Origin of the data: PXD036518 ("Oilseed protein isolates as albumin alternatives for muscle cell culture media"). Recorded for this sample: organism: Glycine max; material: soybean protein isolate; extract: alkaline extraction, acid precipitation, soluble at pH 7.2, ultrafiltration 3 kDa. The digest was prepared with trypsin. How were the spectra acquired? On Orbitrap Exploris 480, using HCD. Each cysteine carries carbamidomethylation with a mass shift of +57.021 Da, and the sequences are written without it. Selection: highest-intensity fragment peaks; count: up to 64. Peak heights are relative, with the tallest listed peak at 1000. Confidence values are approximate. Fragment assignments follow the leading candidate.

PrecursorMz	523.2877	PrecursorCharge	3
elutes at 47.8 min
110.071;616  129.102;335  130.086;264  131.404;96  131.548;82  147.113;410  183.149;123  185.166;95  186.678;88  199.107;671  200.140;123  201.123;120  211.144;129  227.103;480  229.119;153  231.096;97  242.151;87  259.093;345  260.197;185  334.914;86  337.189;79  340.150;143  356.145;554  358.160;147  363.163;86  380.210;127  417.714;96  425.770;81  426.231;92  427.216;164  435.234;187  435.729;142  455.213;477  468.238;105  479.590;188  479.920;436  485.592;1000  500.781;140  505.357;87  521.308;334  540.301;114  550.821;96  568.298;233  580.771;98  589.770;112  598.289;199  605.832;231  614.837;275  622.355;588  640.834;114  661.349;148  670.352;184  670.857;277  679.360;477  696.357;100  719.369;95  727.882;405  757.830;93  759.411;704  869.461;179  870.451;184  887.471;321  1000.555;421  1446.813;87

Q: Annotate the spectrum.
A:
y_1 +K	147.113
y_2 +L	260.197
y_4 +FN	521.308
y_5 +T	622.355
y_6 +H	759.411
y_6++	380.210
y_7 +Q	887.471
y_8 +I	1000.555
y_8++	500.781
y_10++ +EV	614.837
y_11++ +E	679.360
y_12++ +P	727.882
y_12+++	485.592
b_2 +LP	211.144
b_5 +EEV	568.298
y_1-H2O	129.102
y_1-NH3	130.086
y_7-H2O	869.461
y_7-NH3	870.451
y_7-H2O++	435.234
y_7-NH3++	435.729
y_10-H2O++	605.832
y_11-H2O++	670.352
y_12-NH3++	719.369
a_2	183.149
a_5	540.301
PE-CO internal	199.107
EV-CO internal	201.123
PE internal	227.103
EV internal	229.119
EE-CO internal	231.096
IQ internal	242.151
EE internal	259.093
EEV-H2O internal	340.150
PEE internal	356.145
EEV internal	358.160
TFN internal	363.163
PEEV internal	455.213
PEEVIQ internal	696.357
imm(H)	110.071
y_11-H2O++ M+1	670.857

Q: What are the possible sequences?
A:
#1 LPEEVIQHTFNLK (99%)